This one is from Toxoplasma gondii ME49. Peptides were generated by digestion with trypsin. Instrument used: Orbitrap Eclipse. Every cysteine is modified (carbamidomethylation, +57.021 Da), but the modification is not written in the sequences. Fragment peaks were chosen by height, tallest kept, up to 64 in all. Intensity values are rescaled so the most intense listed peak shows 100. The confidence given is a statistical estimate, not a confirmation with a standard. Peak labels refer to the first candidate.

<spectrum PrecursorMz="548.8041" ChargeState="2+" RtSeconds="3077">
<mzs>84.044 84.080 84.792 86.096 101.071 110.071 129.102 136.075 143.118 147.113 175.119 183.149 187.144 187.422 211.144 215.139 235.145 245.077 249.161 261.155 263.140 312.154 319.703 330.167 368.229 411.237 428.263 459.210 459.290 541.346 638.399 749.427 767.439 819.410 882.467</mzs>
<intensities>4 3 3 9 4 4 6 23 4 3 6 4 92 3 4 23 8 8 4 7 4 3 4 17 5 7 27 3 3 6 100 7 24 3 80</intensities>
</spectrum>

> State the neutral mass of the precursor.
The expression (m/z − 1.00728) × 2 evaluates to 1095.594 Da.

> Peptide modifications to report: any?
No modification to report.

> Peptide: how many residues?
It contains 10 residues.

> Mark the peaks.
175.119 -> y1; 428.263 -> y4; 541.346 -> y5; 638.399 -> y6; 319.703 -> y6²⁺; 767.439 -> y7; 882.467 -> y8; 215.139 -> b2; 330.167 -> b3; 459.210 -> b4; 411.237 -> y4-NH3; 749.427 -> y7-H2O; 312.154 -> b3-H2O; 187.144 -> a2; 183.149 -> int PL-CO; 211.144 -> int PL; 245.077 -> int DE; 84.044 -> imm(E-H2O); 86.096 -> imm(L/I)

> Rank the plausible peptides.
TLDEPLPVGR (confident)

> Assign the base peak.
m/z 638.399 is identified as y6, representing the last 6 residues (PLPVGR), charge 1+.

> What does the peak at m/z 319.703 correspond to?
m/z 319.703 corresponds to y6²⁺, i.e. the last 6 residues (PLPVGR), charge 2+.